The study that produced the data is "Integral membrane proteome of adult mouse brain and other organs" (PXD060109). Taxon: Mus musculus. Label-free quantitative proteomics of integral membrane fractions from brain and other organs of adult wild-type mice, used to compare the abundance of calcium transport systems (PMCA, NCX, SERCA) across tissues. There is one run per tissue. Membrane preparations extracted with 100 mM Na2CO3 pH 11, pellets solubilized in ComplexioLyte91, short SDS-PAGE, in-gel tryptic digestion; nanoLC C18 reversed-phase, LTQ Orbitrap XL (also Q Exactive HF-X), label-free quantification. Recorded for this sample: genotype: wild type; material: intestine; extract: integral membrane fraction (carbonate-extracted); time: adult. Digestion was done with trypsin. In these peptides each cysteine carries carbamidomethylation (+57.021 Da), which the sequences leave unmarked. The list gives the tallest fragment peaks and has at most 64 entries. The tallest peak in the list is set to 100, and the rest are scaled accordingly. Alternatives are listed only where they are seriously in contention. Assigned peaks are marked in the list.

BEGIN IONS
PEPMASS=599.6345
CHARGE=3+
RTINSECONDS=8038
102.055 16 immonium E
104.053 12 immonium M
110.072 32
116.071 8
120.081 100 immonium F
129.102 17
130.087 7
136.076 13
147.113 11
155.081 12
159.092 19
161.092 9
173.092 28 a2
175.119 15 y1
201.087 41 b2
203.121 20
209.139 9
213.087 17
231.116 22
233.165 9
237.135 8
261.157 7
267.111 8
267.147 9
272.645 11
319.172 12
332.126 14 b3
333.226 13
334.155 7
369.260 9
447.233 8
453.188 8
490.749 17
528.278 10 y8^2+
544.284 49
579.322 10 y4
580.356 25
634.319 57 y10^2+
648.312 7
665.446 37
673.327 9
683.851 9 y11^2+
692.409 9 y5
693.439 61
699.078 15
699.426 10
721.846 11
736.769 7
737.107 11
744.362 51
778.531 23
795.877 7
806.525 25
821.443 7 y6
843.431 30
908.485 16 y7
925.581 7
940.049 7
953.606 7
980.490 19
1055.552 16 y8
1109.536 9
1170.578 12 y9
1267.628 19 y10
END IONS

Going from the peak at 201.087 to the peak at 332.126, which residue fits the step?
That is a gap of 131.039, so it matches methionine (M) (residue mass 131.040).

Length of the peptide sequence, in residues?
Peptide length = 15 residues.

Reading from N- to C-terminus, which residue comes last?
Residue: arginine (R).

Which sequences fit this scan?
AEMVVPDFSELFKER 0.99
Likely interfering peptide: VLRPGGLLFFWEHVAEPQGSR, 4+, precursor 599.57. Ions: y3 319.172, b3 369.260, y4 447.233, y5 544.284, b6 580.356, y6 673.327, b7 693.439, y7 744.362, b8 806.525, y8 843.431, y9 980.490, y10 1109.536